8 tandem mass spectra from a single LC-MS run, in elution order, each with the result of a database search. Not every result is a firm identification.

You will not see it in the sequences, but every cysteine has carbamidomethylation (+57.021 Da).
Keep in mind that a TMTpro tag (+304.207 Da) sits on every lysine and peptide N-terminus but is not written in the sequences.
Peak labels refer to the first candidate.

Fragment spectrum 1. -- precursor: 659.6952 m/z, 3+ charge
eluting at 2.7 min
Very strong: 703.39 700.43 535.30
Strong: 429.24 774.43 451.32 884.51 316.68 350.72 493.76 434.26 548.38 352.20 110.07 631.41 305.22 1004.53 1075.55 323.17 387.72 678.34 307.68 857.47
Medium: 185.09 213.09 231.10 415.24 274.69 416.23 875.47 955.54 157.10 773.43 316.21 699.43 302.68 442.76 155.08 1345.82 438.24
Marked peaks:
451.32	y1
548.38	y2
274.69	y2^2
631.41	y3
316.21	y3^2
434.26	b1
535.30	b2
703.39	b4
774.43	b5
875.47	b6
1004.53	b7
1075.55	b8
700.43	y4-H2O
350.72	y4-H2O^2
884.51	y6-H2O
442.76	y6-H2O^2
955.54	y7-H2O
857.47	b6-H2O
157.10	internal PS-CO
185.09	internal PS
213.09	internal TE-H2O
231.10	internal TE
305.22	tag ion
Peptide call: ETPAATEAPSST(-18.01)PK (90%)

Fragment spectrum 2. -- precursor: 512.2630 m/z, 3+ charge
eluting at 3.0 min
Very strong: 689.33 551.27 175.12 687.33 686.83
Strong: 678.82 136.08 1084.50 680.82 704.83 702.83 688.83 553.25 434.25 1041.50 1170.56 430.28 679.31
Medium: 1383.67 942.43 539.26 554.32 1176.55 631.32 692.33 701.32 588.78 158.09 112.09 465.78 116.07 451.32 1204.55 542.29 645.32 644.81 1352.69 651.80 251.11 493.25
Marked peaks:
175.12	y1
430.28	y4
551.27	y10^2
434.25	b1
1176.55	b8
158.09	y1-NH3
692.33	y6-NH3
942.43	y8-NH3
1084.50	y10-NH3
112.09	R-NH3 immonium
136.08	Y immonium
Peptide call: EAASYQEALAR with a sodium ion in place of a proton (+21.982 Da); the site is not settled (35%) or anything else (65%)

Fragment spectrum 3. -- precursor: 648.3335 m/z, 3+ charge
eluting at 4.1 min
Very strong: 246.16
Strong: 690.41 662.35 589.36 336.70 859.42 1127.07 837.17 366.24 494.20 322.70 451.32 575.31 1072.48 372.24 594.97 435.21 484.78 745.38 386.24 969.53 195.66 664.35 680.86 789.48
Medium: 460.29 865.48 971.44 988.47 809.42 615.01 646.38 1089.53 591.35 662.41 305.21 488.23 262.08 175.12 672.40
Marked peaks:
175.12	y1
246.16	y2
575.31	y5
662.35	y6
589.36	b3
690.41	b4
789.48	b5
745.38	y7-CH4SO
859.42	y8-CH4SO
988.47	y9-CH4SO
672.40	b4-H2O
662.41	a4
305.21	tag ion
Peptide call: INGTVTENM(+15.99)SLTDAR picked at isotope +1 (99%)

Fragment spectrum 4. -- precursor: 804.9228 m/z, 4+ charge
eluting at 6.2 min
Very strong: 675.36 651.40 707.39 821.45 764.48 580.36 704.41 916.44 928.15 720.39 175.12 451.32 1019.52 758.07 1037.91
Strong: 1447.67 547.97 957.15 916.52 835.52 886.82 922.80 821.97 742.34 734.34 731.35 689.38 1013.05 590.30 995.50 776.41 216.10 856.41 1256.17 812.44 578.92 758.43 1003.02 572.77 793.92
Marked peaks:
175.12	y1
916.44	y7
731.35	y12^2
856.41	y14^2
758.07	y19^3
928.15	y24^3
704.41	b10^2
821.45	b12^2
547.97	b12^3
675.36	b16^3
812.44	b12-H2O^2
742.34	internal PTEEER
Peptide call: EPNAEVPRPIPHIGPDYIPTEEERR picked at isotope +1 (70%) or anything else (30%)

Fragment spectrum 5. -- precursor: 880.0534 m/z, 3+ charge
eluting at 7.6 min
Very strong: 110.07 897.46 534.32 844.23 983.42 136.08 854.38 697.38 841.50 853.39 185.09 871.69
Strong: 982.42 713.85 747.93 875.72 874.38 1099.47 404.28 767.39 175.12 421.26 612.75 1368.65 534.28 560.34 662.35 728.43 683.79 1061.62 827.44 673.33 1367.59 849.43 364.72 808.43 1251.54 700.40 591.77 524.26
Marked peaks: -
Peptide call: not identified

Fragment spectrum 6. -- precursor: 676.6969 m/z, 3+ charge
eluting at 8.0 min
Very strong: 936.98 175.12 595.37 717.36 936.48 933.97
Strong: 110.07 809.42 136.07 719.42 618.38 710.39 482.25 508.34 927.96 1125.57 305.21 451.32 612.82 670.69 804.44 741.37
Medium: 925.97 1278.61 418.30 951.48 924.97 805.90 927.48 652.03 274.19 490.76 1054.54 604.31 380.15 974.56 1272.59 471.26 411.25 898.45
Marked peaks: -
Peptide call: no peptide assigned

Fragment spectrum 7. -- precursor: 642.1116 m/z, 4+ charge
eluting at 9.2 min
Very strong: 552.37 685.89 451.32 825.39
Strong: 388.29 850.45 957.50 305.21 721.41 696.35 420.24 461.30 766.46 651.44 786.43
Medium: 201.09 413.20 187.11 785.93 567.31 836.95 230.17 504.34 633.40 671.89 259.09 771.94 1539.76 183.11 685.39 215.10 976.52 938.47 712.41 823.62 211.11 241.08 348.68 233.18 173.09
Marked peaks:
451.32	y1
552.37	y2
651.44	y3
766.46	y4
420.24	b1
567.31	b2
696.35	b3
825.39	b4
938.47	b5
685.89	b6^2
721.41	b7^2
785.93	b8^2
850.45	b9^2
957.50	b11^2
712.41	b7-H2O^2
173.09	internal AE-CO
187.11	internal VD-CO
201.09	internal AE
215.10	internal VD
241.08	internal EE-H2O
259.09	internal EE
504.34	internal KA
305.21	tag ion
786.43	b8^2 13C
Peptide call: DFEELKAEEVDVTK picked at isotope +1 (99%)

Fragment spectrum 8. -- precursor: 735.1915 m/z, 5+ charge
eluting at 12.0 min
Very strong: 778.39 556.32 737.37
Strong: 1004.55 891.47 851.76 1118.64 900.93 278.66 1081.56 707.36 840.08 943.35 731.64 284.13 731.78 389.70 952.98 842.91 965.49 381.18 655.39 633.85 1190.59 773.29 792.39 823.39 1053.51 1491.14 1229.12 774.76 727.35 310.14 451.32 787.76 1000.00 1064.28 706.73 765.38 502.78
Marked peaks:
556.32	y5
278.66	y5^2
655.39	y6
1081.56	y10
851.76	y21^3
707.36	b4
778.39	b5
891.47	b6
1004.55	b7
284.13	internal PDA
310.14	internal PPD
381.18	internal PPDA
823.39	internal DCKD
Peptide call: SGEEALIIPPDAVAVDCKDPDDVVPVGQR picked at isotope +2 (90%)

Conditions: Sampled organism(s): Homo sapiens. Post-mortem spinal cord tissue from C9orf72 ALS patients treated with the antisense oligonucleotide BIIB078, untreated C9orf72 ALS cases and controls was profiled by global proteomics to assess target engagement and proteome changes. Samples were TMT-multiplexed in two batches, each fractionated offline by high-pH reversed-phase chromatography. Sample details: run type: fraction series; material: spinal cord tissue; extract: high-pH reversed-phase peptide fraction; fraction: 58. For digestion, trypsin was used. Instrument used: Orbitrap Astral. Fragmentation used: HCD.